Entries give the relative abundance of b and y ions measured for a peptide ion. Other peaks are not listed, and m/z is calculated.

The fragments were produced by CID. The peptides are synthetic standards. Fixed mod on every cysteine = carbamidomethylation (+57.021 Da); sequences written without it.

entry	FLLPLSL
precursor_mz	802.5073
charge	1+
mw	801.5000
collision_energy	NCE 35
374.244 ... 1 <b3+>
429.271 ... 100 <y4+>
471.297 ... 4 <b4+>
542.355 ... 15 <y5+>
584.381 ... 13 <b5+>
655.439 ... 4 <y6+>
671.413 ... 29 <b6+>

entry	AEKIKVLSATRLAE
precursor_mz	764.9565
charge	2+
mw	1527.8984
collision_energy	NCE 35
329.182 ... 11 <b3+>
391.760 ... 11 <b7++>
442.266 ... 35 <b4+>
470.795 ... 2 <b9++>
488.283 ... 8 <y4+>
544.327 ... 3 <y10++>
570.361 ... 7 <b5+>
589.330 ... 11 <y5+>
599.369 ... 24 <b11++>
600.869 ... 2 <y11++>
655.911 ... 26 <b12++>
660.367 ... 24 <y6+>
664.917 ... 37 <y12++>
669.429 ... 30 <b6+>
691.430 ... 100 <b13++>
729.438 ... 8 <y13++>
747.400 ... 84 <y7+>
782.513 ... 17 <b7+>
860.484 ... 77 <y8+>
869.545 ... 11 <b8+>
940.583 ... 11 <b9+>
959.552 ... 64 <y9+>
1041.630 ... 8 <b10+>
1087.647 ... 53 <y10+>
1197.731 ... 2 <b11+>
1200.731 ... 16 <y11+>
1381.853 ... 2 <b13+>

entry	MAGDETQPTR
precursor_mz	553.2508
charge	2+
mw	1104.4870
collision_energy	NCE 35
175.119 ... 12 <y1+>
203.085 ... 15 <b2+>
260.106 ... 4 <b3+>
276.167 ... 2 <y2+>
373.219 ... 100 <y3+>
375.133 ... 14 <b4+>
452.212 ... 4 <y8++>
487.731 ... 14 <y9++>
501.278 ... 24 <y4+>
504.176 ... 13 <b5+>
602.326 ... 39 <y5+>
605.224 ... 7 <b6+>
731.368 ... 26 <y6+>
733.282 ... 35 <b7+>
846.395 ... 9 <y7+>
903.417 ... 77 <y8+>
931.383 ... 4 <b9+>
974.454 ... 19 <y9+>

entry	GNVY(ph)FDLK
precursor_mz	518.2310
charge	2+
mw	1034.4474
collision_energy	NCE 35
172.072 ... 18 <b2+>
260.197 ... 22 <y2+>
261.650 ... 2 <y4++>
271.140 ... 19 <b3+>
375.224 ... 4 <y3+>
432.699 ... 31 <y6++>
489.720 ... 7 <y7++>
522.292 ... 11 <y4+>
661.238 ... 2 <b5+>
765.322 ... 100 <y5+>
776.265 ... 19 <b6+>
864.390 ... 34 <y6+>
889.349 ... 7 <b7+>

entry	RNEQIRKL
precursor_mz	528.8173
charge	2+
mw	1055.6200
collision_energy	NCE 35
260.197 ... 7 <y2+>
271.151 ... 2 <b2+>
399.222 ... 15 <b6++>
400.194 ... 17 <b3+>
450.767 ... 18 <y7++>
463.270 ... 100 <b7++>
641.337 ... 5 <b5+>
657.441 ... 4 <y5+>
786.483 ... 3 <y6+>
797.438 ... 8 <b6+>
900.526 ... 4 <y7+>

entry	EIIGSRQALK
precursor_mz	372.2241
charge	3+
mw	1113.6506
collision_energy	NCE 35
308.200 ... 2 <y5++>
351.716 ... 2 <y6++>
380.227 ... 100 <y7++>
436.769 ... 16 <y8++>

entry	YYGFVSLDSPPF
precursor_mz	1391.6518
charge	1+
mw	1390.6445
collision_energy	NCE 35
447.224 ... 1 <y4+>
562.251 ... 2 <y5+>
630.292 ... 9 <b5+>
675.335 ... 3 <y6+>
717.324 ... 8 <b6+>
762.367 ... 20 <y7+>
830.408 ... 16 <b7+>
861.435 ... 5 <y8+>
945.435 ... 44 <b8+>
1032.467 ... 100 <b9+>
1065.525 ... 9 <y10+>
1129.520 ... 20 <b10+>
1226.573 ... 15 <b11+>
1228.589 ... 3 <y11+>